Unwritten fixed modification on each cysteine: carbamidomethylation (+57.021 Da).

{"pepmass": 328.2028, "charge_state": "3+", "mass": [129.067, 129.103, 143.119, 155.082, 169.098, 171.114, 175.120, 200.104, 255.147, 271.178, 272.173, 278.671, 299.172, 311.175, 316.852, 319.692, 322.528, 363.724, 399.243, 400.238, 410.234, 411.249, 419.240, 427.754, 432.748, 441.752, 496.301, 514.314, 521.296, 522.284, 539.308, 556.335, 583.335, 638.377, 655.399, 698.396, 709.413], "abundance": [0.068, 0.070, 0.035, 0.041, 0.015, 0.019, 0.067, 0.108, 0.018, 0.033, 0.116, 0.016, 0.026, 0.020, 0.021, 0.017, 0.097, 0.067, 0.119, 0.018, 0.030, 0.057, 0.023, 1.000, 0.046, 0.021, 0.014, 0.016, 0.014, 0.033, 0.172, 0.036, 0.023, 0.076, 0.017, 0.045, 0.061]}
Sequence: KGAAVQRPR
Conf.: 99%
Calculated monoisotopic mass: 981.5832 Da | Explained intensity: 84% | Cleavages seen: 7 of 8 | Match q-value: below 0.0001 | Order taken from the database: Q6-R7
Fragment matches:
129.067	internal-GA
143.119	internal-AV-CO
169.098	b2-NH3
171.114	internal-AV
175.120	y1
200.104	internal-GAA
255.147	y2-NH3
272.173	y2
278.671	y4²⁺
299.172	internal-AVQ
311.175	b4-NH3
319.692	y5-NH3²⁺
322.528	prec-NH3³⁺
363.724	y6²⁺
399.243	y7²⁺
411.249	y3-NH3
419.240	y8-NH3²⁺
427.754	y8²⁺
539.308	y4-NH3
556.335	y4
638.377	y5-NH3
655.399	y5
709.413	y6-NH3

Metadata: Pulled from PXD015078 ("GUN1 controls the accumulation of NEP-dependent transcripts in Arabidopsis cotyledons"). The sample was sourced from Arabidopsis thaliana. For digestion, trypsin was used. The mass spectrometer was Q Exactive.